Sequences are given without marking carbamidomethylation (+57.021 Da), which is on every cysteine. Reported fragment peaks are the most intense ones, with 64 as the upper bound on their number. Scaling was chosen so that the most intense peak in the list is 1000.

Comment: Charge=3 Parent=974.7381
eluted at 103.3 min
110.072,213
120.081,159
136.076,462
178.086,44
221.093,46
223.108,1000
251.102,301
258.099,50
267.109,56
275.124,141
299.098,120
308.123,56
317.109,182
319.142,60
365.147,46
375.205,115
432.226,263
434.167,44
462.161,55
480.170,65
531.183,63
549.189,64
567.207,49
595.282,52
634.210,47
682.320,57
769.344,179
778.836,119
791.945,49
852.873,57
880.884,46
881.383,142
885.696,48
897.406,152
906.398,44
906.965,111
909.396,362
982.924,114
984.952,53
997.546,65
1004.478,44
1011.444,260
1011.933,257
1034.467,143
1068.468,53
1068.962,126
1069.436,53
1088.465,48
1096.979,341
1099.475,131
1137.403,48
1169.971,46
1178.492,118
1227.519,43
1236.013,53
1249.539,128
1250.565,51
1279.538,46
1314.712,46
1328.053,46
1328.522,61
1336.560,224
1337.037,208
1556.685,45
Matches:
  SYGGSDYGNGFGGFGSYSQHQSSYGPMK (prob. 0.99)
PTMs: none; Molecular formula: C128H172N34O44S; From protein: Heterogeneous nuclear ribonucleoprotein A0 (HNRNPA0, Q13151); Position in protein: 242-269; Species: Homo sapiens; Observed mass: 2921.192 Da
Annotation: Imm-H at 110.072 | Imm-F at 120.081 | Imm-Y at 136.076 | internal YG at 221.093 | a2 at 223.108 | b2 at 251.102 | b3 at 308.123 | internal GGSD at 317.109 | internal NGF at 319.142 | b4 at 365.147 | y3 at 375.205 | y4 at 432.226 | b5-H2O at 434.167 | b6-H2O at 549.189 | b6 at 567.207 | y5 at 595.282 | y6 at 682.320 | y7 at 769.344 | y14^2 at 778.836 | y16^2 at 880.884 | y8 at 897.406 | y17^2 at 909.396 | y18^2 at 982.924 | y19^2 at 1011.444 | y9 at 1034.467 | y20^2 at 1068.468 | y20^2 M+1 at 1068.962 | y21-NH3^2 at 1088.465 | y21^2 at 1096.979 | y22^2 at 1178.492 | y23-NH3^2 at 1227.519 | y23^2 at 1236.013 | y11 at 1249.539 | y24^2 at 1279.538 | y26-NH3^2 at 1328.053 | y26^2 at 1336.560 | y14 at 1556.685

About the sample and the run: This one is from Homo sapiens. The study asks how similar mesenchymal stem cells derived from human embryonic stem cells are to bone marrow-derived mesenchymal stem cells, using the parental embryonic stem cells as reference, by RNA-seq and SILAC proteomics. For proteomics, the three cell types were SILAC-labelled (light, medium, heavy) and mixed 1:1:1. Each mix was split into cytosolic, nuclear and chromatin-bound fractions in three replicates, and each was analysed in 12 peptide fractions. Sample details: material: cultured cells; method: SILAC triplex (light, medium, heavy), Q Exactive HCD DDA; mixed cell types: embryonic stem cells, embryonic stem cell-derived MSC, bone marrow-derived MSC; extract: chromatin-bound protein fraction; fraction: 8. Fragmentation = HCD.